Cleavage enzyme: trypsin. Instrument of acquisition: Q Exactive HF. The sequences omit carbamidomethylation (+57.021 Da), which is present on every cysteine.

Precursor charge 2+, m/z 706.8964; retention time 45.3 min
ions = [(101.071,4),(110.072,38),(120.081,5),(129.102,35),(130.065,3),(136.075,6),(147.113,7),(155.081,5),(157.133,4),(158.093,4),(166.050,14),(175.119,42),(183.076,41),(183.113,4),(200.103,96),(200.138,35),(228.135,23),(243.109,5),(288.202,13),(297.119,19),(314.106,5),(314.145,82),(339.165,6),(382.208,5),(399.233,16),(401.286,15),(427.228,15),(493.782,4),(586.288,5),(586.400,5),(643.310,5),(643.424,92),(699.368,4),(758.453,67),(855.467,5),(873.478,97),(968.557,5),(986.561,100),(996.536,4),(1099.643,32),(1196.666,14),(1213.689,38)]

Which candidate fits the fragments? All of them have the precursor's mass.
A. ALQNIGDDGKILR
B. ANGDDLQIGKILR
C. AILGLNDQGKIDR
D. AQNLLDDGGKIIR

(D)

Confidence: 99%
Ion assignments:
m/z 175.119: y1
m/z 288.202: y2
m/z 401.286: y3
m/z 586.400: y5
m/z 643.424: y6
m/z 758.453: y7
m/z 873.478: y8
m/z 986.561: y9
m/z 493.782: y9 2+
m/z 1099.643: y10
m/z 1213.689: y11
m/z 200.103: b2
m/z 314.145: b3
m/z 427.228: b4
m/z 158.093: y1-NH3
m/z 855.467: y8-H2O
m/z 968.557: y9-H2O
m/z 1196.666: y11-NH3
m/z 183.076: b2-NH3
m/z 297.119: b3-NH3
m/z 399.233: a4
m/z 200.138: internal NL-CO
m/z 228.135: internal NL
m/z 243.109: internal QN
m/z 101.071: Q immonium